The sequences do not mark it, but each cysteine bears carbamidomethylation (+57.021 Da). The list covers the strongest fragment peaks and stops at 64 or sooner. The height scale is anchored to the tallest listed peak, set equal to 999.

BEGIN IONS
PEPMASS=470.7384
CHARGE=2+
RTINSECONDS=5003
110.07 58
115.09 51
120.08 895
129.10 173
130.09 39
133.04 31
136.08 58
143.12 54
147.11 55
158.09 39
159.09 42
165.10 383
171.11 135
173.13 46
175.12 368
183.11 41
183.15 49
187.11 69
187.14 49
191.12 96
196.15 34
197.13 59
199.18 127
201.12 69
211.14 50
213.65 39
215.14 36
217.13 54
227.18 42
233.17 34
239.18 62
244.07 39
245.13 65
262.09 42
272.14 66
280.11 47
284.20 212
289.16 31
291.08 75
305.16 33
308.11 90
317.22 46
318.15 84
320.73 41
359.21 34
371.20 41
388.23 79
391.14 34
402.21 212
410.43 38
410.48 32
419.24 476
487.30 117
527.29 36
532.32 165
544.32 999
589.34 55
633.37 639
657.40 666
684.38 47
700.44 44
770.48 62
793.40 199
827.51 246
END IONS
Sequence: FCTIPFR
Probability: 0.99
Elemental formula: C44H65N11O10S; Calculated mass: 939.4637 Da; Mass error: -1.5 ppm; Intensity explained: 38%; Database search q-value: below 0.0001
Fragment annotation: F immonium = 120.08, C(cam) immonium = 133.04, y1-NH3 = 158.09, y1 = 175.12, a2 = 280.11, y2-NH3 = 305.16, b2 = 308.11, b3-H2O = 391.14, y3-NH3 = 402.21, y3 = 419.24, y4 = 532.32, y5 = 633.37, y6 = 793.40

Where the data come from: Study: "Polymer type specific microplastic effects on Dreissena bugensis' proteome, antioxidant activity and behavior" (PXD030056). Taxonomy: Dreissena rostriformis bugensis. Conditions of this sample: material: digestive gland. The proteins had been digested by trypsin. Spectrometer: Q Exactive HF-X.